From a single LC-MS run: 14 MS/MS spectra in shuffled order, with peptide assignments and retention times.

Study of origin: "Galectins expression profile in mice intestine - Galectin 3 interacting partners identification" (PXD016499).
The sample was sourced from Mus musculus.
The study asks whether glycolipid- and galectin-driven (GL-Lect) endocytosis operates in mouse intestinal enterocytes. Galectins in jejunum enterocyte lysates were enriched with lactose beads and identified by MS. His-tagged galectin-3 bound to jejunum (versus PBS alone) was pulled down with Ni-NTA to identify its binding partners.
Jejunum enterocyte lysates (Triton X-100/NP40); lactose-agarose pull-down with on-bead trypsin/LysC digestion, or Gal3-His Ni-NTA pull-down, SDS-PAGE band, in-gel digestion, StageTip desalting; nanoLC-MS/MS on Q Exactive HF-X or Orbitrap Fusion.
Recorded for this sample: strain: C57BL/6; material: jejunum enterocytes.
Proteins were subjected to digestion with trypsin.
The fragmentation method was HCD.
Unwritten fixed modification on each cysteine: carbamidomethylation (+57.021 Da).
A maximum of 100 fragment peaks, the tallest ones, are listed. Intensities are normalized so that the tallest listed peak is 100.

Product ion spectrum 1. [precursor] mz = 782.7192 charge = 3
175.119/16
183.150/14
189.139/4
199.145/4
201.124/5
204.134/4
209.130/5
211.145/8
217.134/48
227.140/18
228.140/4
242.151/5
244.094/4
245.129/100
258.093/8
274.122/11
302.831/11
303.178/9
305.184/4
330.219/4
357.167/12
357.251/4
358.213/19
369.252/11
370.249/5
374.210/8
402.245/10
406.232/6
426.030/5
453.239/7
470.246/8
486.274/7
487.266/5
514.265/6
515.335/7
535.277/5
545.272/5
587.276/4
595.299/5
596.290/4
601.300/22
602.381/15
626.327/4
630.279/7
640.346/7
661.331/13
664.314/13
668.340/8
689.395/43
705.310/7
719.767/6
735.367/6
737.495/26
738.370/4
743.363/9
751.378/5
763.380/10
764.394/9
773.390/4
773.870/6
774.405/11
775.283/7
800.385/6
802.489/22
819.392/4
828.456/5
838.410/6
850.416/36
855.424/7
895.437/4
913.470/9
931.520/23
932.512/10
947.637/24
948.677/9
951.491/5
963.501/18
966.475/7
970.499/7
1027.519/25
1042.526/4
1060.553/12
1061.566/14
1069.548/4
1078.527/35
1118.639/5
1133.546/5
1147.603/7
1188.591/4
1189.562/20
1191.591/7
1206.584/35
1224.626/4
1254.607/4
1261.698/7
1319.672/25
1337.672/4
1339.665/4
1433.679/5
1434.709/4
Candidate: LCPCVLGLGDNSEELSSLVQR - firm
Peak annotations: 175.119: y(1) | 303.178: y(2) | 402.245: y(3) | 515.335: y(4) | 689.395: y(6) | 802.489: y(7) | 931.520: y(8) | 1060.553: y(9) | 1147.603: y(10) | 1433.679: y(13) | 274.122: b(2) | 630.279: b(5) | 743.363: b(6) | 800.385: b(7) | 913.470: b(8) | 970.499: b(9) | 850.416: y(16)-NH3++ | 895.437: b(8)-H2O | 470.246: internal-PCVL
Eluted at 99.1 min

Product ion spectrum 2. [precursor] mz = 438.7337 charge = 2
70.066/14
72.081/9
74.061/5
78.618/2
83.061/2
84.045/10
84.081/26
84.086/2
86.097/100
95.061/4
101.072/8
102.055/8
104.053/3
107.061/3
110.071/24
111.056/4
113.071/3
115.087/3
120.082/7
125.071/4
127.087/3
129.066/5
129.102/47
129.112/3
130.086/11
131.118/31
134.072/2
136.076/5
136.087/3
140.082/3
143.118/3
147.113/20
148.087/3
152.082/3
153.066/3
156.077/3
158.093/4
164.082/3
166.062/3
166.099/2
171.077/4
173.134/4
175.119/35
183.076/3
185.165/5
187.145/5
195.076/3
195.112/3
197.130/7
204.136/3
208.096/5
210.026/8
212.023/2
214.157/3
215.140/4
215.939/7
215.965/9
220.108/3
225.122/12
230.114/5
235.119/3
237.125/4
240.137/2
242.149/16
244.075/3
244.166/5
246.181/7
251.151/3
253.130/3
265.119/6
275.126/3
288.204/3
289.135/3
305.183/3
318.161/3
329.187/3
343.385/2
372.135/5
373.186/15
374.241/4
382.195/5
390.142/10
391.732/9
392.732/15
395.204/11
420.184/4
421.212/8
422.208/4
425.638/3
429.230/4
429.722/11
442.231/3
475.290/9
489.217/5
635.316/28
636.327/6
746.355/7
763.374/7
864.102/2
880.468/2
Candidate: LQCTQVK - firm
Peak annotations: 147.113: y(1) | 246.181: y(2) | 374.241: y(3) | 475.290: y(4) | 635.316: y(5) | 318.161: y(5)++ | 763.374: y(6) | 382.195: y(6)++ | 242.149: b(2) | 129.102: y(1)-H2O | 130.086: y(1)-NH3 | 746.355: y(6)-NH3 | 373.186: y(6)-H2O++ | 225.122: b(2)-NH3 | 214.157: a(2) | 429.722: precursor-H2O++ | 372.135: internal-QCT-H2O | 390.142: internal-QCT | 72.081: imm. V | 74.061: imm. T | 84.045: imm. Q-NH3 | 84.081: imm. K-NH3 | 86.097: imm. L/I | 101.072: imm. Q
Eluted at 20.2 min

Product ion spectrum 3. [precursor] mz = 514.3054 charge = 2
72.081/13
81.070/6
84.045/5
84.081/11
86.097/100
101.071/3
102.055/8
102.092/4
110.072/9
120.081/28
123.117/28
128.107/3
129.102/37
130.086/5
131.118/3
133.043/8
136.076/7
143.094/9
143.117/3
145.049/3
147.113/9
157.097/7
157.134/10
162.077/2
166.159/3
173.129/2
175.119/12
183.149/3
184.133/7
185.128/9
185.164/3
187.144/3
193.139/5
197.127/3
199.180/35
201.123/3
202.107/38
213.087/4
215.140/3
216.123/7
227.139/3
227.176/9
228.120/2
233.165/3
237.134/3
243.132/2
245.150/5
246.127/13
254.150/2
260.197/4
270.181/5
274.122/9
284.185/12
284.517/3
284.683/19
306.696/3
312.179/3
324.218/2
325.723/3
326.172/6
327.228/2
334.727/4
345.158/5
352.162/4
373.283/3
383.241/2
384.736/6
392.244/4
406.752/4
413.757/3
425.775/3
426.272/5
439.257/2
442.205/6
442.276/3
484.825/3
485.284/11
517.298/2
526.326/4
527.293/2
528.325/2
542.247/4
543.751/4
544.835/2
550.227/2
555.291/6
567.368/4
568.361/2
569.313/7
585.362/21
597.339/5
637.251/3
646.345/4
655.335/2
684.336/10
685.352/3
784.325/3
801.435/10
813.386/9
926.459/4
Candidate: IITDPDILK - good
Peak annotations: 147.113: y(1) | 260.197: y(2) | 373.283: y(3) | 585.362: y(5) | 801.435: y(7) | 227.176: b(2) | 655.335: b(6) | 129.102: y(1)-H2O | 130.086: y(1)-NH3 | 199.180: a(2) | 326.172: internal-PDI | 439.257: internal-PDIL | 84.081: imm. K-NH3 | 86.097: imm. L/I
Another precursor seems to contribute: DRYDSFIELQEK/3 at m/z 514.92, with 517.298: y(4) | 550.227: b(4) | 646.345: y(5) | 784.325: b(6)
Eluted at 65.6 min

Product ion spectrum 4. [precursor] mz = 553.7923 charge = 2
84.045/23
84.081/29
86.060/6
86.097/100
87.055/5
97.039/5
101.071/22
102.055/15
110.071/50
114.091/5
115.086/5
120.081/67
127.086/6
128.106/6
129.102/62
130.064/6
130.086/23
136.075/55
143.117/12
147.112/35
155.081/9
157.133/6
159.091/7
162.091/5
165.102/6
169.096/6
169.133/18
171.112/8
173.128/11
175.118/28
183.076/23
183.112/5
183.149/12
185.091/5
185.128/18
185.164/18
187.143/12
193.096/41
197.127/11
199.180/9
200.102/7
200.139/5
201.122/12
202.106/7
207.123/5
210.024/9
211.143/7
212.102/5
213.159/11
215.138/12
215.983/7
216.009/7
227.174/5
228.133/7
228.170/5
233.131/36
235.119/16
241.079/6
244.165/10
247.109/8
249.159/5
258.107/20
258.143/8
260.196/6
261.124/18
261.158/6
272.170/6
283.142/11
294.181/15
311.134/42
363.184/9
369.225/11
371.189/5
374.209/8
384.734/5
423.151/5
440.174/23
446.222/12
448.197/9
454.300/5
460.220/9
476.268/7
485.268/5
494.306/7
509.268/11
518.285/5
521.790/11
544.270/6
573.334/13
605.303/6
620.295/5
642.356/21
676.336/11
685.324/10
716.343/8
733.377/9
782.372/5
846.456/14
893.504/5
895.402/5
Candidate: M[Oxidation]LLQELSEK - firm
Peak annotations: 147.112: y(1) | 363.184: y(3) | 476.268: y(4) | 605.303: y(5) | 733.377: y(6) | 846.456: y(7) | 261.124: b(2) | 374.209: b(3) | 129.102: y(1)-H2O | 130.086: y(1)-NH3 | 258.143: y(2)-H2O | 716.343: y(6)-NH3 | 197.127: b(2)-CH4SO | 233.131: a(2) | 521.790: precursor-CH4SO++ | 371.189: internal-LQE | 84.045: imm. E-H2O | 84.081: imm. K-NH3 | 86.097: imm. L/I | 101.071: imm. Q | 102.055: imm. E
Eluted at 54.5 min

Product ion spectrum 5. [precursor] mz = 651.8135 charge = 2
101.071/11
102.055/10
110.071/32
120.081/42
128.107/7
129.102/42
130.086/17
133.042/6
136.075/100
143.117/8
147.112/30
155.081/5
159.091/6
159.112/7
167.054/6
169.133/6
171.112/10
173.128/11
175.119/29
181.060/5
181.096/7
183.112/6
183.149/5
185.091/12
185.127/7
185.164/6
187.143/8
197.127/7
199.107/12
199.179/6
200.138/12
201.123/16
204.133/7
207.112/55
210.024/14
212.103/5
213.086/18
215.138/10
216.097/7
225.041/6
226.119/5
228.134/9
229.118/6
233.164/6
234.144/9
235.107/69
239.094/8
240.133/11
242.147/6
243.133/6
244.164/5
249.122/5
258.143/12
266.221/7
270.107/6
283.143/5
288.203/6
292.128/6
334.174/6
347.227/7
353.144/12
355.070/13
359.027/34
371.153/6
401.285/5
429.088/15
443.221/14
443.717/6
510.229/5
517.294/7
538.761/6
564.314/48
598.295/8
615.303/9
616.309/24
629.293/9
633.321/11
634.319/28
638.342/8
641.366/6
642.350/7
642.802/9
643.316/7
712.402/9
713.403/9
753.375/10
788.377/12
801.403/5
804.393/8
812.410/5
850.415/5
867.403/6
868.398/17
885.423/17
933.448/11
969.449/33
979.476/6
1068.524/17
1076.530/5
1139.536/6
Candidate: YAVTDDYQLSK - firm
Peak annotations: 147.112: y(1) | 234.144: y(2) | 347.227: y(3) | 638.342: y(5) | 753.375: y(6) | 868.398: y(7) | 969.449: y(8) | 1068.524: y(9) | 235.107: b(2) | 334.174: b(3) | 129.102: y(1)-H2O | 130.086: y(1)-NH3 | 207.112: a(2) | 642.802: precursor-H2O++ | 101.071: imm. Q | 136.075: imm. Y
Eluted at 52.4 min

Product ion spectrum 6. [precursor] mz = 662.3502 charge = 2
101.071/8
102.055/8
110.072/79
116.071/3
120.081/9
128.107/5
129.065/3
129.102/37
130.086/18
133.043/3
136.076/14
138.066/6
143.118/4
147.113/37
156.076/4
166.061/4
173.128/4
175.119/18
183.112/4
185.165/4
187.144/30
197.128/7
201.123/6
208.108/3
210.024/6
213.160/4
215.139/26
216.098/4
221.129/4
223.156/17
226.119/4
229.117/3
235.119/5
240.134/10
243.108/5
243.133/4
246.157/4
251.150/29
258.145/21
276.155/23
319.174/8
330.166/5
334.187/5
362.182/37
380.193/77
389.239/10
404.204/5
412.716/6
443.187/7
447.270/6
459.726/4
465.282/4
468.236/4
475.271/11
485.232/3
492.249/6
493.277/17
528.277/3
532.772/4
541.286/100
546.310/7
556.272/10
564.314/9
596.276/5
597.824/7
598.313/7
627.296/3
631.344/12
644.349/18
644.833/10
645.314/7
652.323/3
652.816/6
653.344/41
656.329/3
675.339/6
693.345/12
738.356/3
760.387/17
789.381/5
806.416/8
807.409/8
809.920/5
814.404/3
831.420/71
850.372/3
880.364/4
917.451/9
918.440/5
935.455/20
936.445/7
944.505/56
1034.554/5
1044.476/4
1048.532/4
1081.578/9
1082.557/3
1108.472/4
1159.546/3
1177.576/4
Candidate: ELHLAENQIEK - firm
Peak annotations: 147.113: y(1) | 276.155: y(2) | 389.239: y(3) | 631.344: y(5) | 760.387: y(6) | 831.420: y(7) | 944.505: y(8) | 1081.578: y(9) | 541.286: y(9)++ | 597.824: y(10)++ | 243.133: b(2) | 380.193: b(3) | 493.277: b(4) | 564.314: b(5) | 693.345: b(6) | 807.409: b(7) | 404.204: b(7)++ | 935.455: b(8) | 468.236: b(8)++ | 1048.532: b(9) | 1177.576: b(10) | 129.102: y(1)-H2O | 130.086: y(1)-NH3 | 258.145: y(2)-H2O | 814.404: y(7)-NH3 | 532.772: y(9)-NH3++ | 362.182: b(3)-H2O | 475.271: b(4)-H2O | 546.310: b(5)-H2O | 675.339: b(6)-H2O | 789.381: b(7)-H2O | 917.451: b(8)-H2O | 918.440: b(8)-NH3 | 459.726: b(8)-NH3++ | 102.055: a(1) | 215.139: a(2) | 465.282: a(4) | 653.344: precursor-H2O++ | 223.156: internal-LH-CO | 243.108: internal-NQ | 251.150: internal-LH | 443.187: internal-AENQ | 485.232: internal-ENQI | 101.071: imm. Q | 110.072: imm. H
Another precursor seems to contribute: TIDLCNNPM[Oxidation]TK/2 at m/z 661.81, with 330.166: b(3) | 492.249: y(4) | 880.364: y(7) | 1108.472: y(9)
Eluted at 39.8 min

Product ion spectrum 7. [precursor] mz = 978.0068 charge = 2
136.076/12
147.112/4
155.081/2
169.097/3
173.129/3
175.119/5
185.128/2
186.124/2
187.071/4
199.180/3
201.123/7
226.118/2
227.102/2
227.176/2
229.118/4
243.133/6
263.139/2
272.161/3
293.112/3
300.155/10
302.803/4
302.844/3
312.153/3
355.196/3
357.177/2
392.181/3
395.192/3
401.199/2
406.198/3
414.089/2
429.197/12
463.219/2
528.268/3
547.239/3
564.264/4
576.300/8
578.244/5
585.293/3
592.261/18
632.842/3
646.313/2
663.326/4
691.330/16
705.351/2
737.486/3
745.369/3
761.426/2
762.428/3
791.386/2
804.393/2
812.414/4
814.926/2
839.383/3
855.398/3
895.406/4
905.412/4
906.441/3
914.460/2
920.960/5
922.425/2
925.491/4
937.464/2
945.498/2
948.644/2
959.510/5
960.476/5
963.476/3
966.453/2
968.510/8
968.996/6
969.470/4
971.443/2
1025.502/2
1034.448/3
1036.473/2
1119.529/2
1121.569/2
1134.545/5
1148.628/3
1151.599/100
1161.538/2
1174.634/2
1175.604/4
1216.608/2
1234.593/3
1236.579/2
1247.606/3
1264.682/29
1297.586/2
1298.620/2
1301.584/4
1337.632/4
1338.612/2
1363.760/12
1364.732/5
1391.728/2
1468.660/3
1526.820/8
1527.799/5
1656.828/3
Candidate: DALEYVIPELNIHCLR - firm
Peak annotations: 175.119: y(1) | 585.293: y(4) | 812.414: y(6) | 1151.599: y(9) | 576.300: y(9)++ | 1264.682: y(10) | 632.842: y(10)++ | 1363.760: y(11) | 1526.820: y(12) | 187.071: b(2) | 300.155: b(3) | 429.197: b(4) | 592.261: b(5) | 691.330: b(6) | 272.161: a(3) | 401.199: a(4) | 564.264: a(5) | 968.996: precursor-H2O++ | 185.128: internal-AL | 227.102: internal-PE | 243.133: internal-LE | 263.139: internal-YV | 293.112: internal-EY | 357.177: internal-ELN | 392.181: internal-EYV | 406.198: internal-LEY | 136.076: imm. Y
Eluted at 100.2 min

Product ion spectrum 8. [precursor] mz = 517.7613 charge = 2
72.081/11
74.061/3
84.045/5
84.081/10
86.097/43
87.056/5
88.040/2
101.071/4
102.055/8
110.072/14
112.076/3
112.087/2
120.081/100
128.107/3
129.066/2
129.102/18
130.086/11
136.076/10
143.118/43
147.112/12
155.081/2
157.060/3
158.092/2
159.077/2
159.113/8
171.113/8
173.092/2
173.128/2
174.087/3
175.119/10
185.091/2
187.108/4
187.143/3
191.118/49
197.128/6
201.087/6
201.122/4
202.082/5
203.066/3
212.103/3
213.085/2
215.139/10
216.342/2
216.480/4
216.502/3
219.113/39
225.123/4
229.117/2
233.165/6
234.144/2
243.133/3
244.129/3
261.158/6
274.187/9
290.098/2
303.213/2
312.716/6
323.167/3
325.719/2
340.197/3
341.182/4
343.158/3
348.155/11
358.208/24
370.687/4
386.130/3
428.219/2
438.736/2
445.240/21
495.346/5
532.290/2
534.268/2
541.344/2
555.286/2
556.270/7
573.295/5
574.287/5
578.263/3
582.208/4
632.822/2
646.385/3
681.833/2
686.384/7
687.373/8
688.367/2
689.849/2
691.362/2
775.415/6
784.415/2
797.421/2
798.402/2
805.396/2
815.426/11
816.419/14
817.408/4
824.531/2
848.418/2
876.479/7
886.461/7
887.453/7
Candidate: FAEEDAKPK - good
Peak annotations: 147.112: y(1) | 687.373: y(6) | 816.419: y(7) | 887.453: y(8) | 219.113: b(2) | 348.155: b(3) | 129.102: y(1)-H2O | 130.086: y(1)-NH3 | 798.402: y(7)-H2O | 191.118: a(2) | 84.045: imm. E-H2O | 84.081: imm. K-NH3 | 88.040: imm. D | 102.055: imm. E | 120.081: imm. F
Eluted at 39.6 min

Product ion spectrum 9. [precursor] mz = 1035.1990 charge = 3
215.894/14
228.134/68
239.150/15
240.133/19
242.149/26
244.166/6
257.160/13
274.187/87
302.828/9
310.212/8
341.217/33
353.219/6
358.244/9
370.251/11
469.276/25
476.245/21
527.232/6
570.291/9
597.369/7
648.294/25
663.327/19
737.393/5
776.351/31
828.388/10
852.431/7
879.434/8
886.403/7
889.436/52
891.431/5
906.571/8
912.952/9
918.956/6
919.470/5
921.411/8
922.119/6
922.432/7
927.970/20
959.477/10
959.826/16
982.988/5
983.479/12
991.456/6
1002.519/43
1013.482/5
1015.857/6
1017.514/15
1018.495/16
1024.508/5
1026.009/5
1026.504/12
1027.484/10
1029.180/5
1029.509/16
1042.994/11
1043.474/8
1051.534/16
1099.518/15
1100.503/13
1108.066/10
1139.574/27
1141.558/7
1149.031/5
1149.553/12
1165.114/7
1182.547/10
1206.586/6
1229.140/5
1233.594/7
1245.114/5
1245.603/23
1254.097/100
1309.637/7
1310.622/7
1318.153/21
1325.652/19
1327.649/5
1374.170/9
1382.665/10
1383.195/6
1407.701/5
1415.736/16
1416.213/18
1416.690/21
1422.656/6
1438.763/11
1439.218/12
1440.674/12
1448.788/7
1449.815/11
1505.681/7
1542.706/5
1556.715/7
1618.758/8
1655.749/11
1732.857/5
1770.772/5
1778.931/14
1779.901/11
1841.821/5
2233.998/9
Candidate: VQLQKPLVLNEADNTDWHLLQGDSDVR - firm
Peak annotations: 274.187: y(2) | 476.245: y(4) | 648.294: y(6) | 776.351: y(7) | 889.436: y(8) | 1002.519: y(9) | 1139.574: y(10) | 570.291: y(10)++ | 1325.652: y(11) | 663.327: y(11)++ | 1440.674: y(12) | 1655.749: y(14) | 828.388: y(14)++ | 1770.772: y(15) | 1841.821: y(16) | 921.411: y(16)++ | 1099.518: y(19)++ | 1149.031: y(20)++ | 1254.097: y(22)++ | 1318.153: y(23)++ | 228.134: b(2) | 341.217: b(3) | 469.276: b(4) | 597.369: b(5) | 906.571: b(8) | 1448.788: b(13) | 1778.931: b(16) | 1051.534: b(18)++ | 1108.066: b(19)++ | 257.160: y(2)-NH3 | 1422.656: y(12)-H2O | 1245.114: y(22)-H2O++ | 1245.603: y(22)-NH3++ | 1309.637: y(23)-NH3++ | 1029.180: precursor-H2O+++ | 1029.509: precursor-NH3+++ | 242.149: internal-QL | 310.212: internal-PLV
Eluted at 82.8 min

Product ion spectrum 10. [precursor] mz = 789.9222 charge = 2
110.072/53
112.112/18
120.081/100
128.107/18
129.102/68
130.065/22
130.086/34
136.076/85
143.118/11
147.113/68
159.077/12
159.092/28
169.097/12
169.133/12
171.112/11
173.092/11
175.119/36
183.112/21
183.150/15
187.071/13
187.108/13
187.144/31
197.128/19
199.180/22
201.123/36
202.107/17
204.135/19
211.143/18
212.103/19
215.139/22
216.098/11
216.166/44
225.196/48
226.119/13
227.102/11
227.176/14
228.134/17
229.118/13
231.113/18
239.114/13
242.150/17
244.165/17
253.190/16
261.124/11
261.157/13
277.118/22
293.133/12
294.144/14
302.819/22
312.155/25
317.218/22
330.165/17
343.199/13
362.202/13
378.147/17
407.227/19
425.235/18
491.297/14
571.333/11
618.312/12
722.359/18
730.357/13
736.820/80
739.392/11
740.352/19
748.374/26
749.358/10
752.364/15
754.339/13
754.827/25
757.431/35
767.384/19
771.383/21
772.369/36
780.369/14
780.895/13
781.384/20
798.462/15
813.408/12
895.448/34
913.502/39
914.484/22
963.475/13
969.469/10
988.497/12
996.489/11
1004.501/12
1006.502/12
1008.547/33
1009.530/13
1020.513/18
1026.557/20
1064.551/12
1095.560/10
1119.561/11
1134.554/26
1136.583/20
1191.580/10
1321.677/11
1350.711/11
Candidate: EVTLQLFTDGITNK - firm
Peak annotations: 147.113: y(1) | 261.157: y(2) | 362.202: y(3) | 748.374: y(7) | 895.448: y(8) | 1008.547: y(9) | 1136.583: y(10) | 1350.711: y(12) | 229.118: b(2) | 330.165: b(3) | 129.102: y(1)-H2O | 130.086: y(1)-NH3 | 1119.561: y(10)-NH3 | 312.155: b(3)-H2O | 425.235: b(4)-H2O | 914.484: b(8)-H2O | 201.123: a(2) | 343.199: internal-TLQ | 120.081: imm. F
Eluted at 93.4 min

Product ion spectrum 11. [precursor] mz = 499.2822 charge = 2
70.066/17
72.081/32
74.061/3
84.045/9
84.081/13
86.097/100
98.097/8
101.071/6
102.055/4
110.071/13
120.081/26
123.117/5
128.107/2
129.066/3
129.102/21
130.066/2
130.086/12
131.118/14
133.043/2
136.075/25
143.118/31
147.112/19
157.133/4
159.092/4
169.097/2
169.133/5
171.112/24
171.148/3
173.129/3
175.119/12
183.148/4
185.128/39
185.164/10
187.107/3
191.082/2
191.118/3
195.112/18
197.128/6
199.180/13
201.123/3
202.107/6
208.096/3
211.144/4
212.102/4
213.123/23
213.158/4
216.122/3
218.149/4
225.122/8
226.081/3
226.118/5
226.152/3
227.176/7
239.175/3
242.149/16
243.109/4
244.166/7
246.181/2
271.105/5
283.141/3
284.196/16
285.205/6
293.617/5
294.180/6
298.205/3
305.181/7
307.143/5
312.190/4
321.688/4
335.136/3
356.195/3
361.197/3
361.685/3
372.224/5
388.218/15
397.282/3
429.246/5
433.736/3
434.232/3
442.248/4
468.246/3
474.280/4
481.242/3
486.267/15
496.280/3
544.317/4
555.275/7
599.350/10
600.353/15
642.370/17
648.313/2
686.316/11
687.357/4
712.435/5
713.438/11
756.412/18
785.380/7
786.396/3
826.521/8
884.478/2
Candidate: IQNPALWR - firm
Peak annotations: 175.119: y(1) | 361.197: y(2) | 474.280: y(3) | 642.370: y(5) | 321.688: y(5)++ | 756.412: y(6) | 884.478: y(7) | 242.149: b(2) | 356.195: b(3) | 225.122: b(2)-NH3 | 283.141: internal-NPA | 70.066: imm. P | 84.045: imm. Q-NH3 | 86.097: imm. L/I | 101.071: imm. Q | 159.092: imm. W
Eluted at 54.9 min

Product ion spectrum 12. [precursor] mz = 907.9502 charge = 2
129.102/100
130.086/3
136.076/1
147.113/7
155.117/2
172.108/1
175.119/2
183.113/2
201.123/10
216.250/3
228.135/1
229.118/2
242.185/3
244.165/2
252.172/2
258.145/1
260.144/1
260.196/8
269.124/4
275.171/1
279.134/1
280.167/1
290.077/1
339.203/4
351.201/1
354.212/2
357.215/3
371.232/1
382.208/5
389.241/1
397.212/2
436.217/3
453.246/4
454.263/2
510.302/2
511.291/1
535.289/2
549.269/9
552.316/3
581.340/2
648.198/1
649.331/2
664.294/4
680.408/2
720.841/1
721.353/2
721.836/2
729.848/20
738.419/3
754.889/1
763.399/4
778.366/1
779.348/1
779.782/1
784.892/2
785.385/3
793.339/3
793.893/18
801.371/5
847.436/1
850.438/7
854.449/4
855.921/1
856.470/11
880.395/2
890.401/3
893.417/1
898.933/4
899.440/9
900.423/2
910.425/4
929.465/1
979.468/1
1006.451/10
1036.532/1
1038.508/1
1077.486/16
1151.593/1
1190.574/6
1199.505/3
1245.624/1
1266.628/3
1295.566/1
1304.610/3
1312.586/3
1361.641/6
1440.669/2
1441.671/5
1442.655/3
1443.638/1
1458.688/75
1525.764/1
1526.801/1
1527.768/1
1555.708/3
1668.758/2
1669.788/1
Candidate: DLKPGNLAVNEDCELK - firm
Peak annotations: 147.113: y(1) | 260.196: y(2) | 389.241: y(3) | 549.269: y(4) | 664.294: y(5) | 793.339: y(6) | 1006.451: y(8) | 1077.486: y(9) | 1190.574: y(10) | 1304.610: y(11) | 1361.641: y(12) | 1458.688: y(13) | 729.848: y(13)++ | 793.893: y(14)++ | 850.438: y(15)++ | 229.118: b(2) | 357.215: b(3) | 454.263: b(4) | 511.291: b(5) | 738.419: b(7) | 1151.593: b(11) | 1266.628: b(12) | 1555.708: b(14) | 778.366: b(14)++ | 129.102: y(1)-H2O | 130.086: y(1)-NH3 | 242.185: y(2)-H2O | 371.232: y(3)-H2O | 1440.669: y(13)-H2O | 1441.671: y(13)-NH3 | 720.841: y(13)-H2O++ | 784.892: y(14)-H2O++ | 785.385: y(14)-NH3++ | 339.203: b(3)-H2O | 201.123: a(2) | 898.933: precursor-H2O++ | 899.440: precursor-NH3++ | 228.135: internal-NL | 269.124: internal-PGN | 382.208: internal-PGNL | 453.246: internal-PGNLA | 552.316: internal-PGNLAV
Eluted at 58.7 min

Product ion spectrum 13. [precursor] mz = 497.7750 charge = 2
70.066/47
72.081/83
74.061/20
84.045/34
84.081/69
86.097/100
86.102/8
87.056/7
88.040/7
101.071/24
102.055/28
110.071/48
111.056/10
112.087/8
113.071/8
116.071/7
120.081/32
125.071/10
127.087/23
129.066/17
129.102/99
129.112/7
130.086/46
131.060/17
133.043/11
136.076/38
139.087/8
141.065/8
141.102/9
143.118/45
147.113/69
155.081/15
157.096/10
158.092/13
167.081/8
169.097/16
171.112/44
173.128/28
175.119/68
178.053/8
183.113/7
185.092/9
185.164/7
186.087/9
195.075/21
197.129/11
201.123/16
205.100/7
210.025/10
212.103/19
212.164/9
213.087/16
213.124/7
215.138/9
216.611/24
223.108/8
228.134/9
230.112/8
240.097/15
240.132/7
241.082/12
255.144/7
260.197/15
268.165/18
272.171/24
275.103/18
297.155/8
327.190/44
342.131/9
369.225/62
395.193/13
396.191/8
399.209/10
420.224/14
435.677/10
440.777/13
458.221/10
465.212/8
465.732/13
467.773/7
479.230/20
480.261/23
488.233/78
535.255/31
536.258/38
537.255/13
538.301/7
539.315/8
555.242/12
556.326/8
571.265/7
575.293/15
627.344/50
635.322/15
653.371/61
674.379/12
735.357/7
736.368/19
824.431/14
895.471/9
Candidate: VAGNPGNIPR - firm
Peak annotations: 175.119: y(1) | 272.171: y(2) | 653.371: y(6) | 327.190: y(6)++ | 824.431: y(8) | 895.471: y(9) | 171.112: b(2) | 228.134: b(3) | 158.092: y(1)-NH3 | 255.144: y(2)-NH3 | 143.118: a(2) | 70.066: imm. P | 72.081: imm. V | 86.097: imm. L/I | 87.056: imm. N | 112.087: imm. R-NH3 | 129.112: imm. R
Eluted at 29.5 min

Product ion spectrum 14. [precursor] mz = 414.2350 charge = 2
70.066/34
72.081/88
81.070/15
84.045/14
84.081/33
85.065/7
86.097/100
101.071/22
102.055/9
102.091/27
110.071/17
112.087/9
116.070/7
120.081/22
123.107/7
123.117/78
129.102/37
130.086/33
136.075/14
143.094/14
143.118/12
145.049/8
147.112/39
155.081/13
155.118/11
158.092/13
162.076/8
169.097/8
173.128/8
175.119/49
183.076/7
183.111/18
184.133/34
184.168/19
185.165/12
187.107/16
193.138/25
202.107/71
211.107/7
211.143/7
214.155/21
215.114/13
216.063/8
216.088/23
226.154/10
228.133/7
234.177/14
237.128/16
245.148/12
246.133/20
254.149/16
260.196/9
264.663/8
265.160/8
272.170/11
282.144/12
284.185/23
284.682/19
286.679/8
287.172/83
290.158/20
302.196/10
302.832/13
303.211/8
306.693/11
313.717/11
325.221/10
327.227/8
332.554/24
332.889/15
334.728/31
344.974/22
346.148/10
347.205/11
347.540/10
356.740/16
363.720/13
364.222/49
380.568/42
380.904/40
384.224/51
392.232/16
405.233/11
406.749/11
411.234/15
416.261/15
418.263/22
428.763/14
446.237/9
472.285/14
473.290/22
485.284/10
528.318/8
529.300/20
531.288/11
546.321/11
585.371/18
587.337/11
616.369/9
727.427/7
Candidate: [Gln->pyro-Glu]-QAVQASIK - firm
Peak annotations: 147.112: y(1) | 260.196: y(2) | 418.263: y(4) | 546.321: y(5) | 183.076: b(2) | 282.144: b(3) | 129.102: y(1)-H2O | 130.086: y(1)-NH3 | 528.318: y(5)-H2O | 529.300: y(5)-NH3 | 264.663: y(5)-H2O++ | 84.045: a(1) | 155.081: a(2) | 254.149: a(3) | 72.081: imm. V | 84.081: imm. K-NH3 | 86.097: imm. L/I | 101.071: imm. Q
Eluted at 44.3 min